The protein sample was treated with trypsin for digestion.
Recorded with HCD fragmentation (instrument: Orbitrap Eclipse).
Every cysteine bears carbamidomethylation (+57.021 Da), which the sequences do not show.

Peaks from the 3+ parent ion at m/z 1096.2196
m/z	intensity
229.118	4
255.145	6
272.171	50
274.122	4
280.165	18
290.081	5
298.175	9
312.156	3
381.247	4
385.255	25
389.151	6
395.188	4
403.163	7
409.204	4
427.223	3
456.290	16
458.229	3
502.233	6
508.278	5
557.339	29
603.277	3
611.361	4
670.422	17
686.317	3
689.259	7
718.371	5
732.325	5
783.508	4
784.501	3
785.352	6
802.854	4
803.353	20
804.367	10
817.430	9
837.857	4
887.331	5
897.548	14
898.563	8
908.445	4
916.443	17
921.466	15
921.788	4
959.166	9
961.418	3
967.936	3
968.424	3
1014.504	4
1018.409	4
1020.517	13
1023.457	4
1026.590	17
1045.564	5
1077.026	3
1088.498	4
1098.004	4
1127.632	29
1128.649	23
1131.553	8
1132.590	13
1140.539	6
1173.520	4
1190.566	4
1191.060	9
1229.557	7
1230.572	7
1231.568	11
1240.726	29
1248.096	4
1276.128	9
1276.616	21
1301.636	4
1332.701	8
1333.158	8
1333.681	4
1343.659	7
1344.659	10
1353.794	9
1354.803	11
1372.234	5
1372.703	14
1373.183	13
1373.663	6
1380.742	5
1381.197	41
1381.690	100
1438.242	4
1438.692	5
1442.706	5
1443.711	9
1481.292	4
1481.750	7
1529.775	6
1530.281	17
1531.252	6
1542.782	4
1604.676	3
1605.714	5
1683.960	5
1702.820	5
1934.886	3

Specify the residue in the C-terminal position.
It is arginine (R).

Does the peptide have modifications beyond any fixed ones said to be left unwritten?
No, none.

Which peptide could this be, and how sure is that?
LCEVTEAIGDCENLSELILTENLLTALPR (confident, 99%)

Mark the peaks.
- 255.145: y2-NH3
- 272.171: y2
- 274.122: b2
- 385.255: y3
- 389.151: CEV internal
- 403.163: b3
- 456.290: y4
- 502.233: b4
- 557.339: y5
- 603.277: b5
- 670.422: y6
- 732.325: b6
- 783.508: y7
- 785.352: b7-H2O
- 803.353: b7
- 897.548: y8
- 916.443: b8
- 1026.590: y9
- 1088.498: b10
- 1127.632: y10
- 1240.726: y11
- 1333.681: y24-H2O(2+)
- 1353.794: y12
- 1354.803: y12 iso1
- 1604.676: b14